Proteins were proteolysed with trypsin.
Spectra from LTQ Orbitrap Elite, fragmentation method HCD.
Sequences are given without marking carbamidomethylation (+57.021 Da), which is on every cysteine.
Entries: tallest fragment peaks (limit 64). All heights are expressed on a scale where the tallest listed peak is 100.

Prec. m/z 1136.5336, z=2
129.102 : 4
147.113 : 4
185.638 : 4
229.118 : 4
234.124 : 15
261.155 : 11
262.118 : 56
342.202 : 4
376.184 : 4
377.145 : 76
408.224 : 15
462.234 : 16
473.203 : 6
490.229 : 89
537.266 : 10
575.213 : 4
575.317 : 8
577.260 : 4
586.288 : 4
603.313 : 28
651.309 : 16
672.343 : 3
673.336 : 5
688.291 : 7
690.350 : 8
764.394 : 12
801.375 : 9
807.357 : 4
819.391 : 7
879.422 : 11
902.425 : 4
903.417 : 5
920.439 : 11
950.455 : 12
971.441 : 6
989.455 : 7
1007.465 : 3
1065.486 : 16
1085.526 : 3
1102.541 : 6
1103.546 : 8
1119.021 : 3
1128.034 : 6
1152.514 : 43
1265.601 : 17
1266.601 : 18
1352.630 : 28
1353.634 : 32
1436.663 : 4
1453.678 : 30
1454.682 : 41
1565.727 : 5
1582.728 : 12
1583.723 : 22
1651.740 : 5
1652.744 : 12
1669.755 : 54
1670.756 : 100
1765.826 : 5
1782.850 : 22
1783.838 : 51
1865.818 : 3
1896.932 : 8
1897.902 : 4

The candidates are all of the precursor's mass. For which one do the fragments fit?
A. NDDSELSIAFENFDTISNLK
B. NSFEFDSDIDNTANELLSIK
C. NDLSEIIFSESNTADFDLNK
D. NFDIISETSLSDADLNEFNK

D
How many b and y ions does each candidate match? 1 for A, 1 for B, 2 for C and 24 for D.

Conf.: 0.99
Annotation:
129.102: y1-H2O
147.113: y1
229.118: int DI
234.124: a2
261.155: y2
262.118: b2
342.202: int DII
376.184: int FDI
377.145: b3
408.224: y3
462.234: a4
473.203: b4-NH3
490.229: b4
537.266: y4
575.317: a5
586.288: b5-NH3
603.313: b5
651.309: y5
690.350: b6
764.394: y6
801.375: b7-H2O
819.391: b7
879.422: y7
902.425: b8-H2O
903.417: b8-NH3
920.439: b8
950.455: y8
989.455: b9-H2O
1007.465: b9
1065.486: y9
1102.541: b10-H2O
1152.514: y10
1265.601: y11
1266.601: y11 iso1
1352.630: y12
1353.634: y12 iso1
1436.663: y13-NH3
1453.678: y13
1454.682: y13 iso1
1582.728: y14
1583.723: y14 iso1
1651.740: y15-H2O
1669.755: y15
1670.756: y15 iso1
1765.826: y16-NH3
1782.850: y16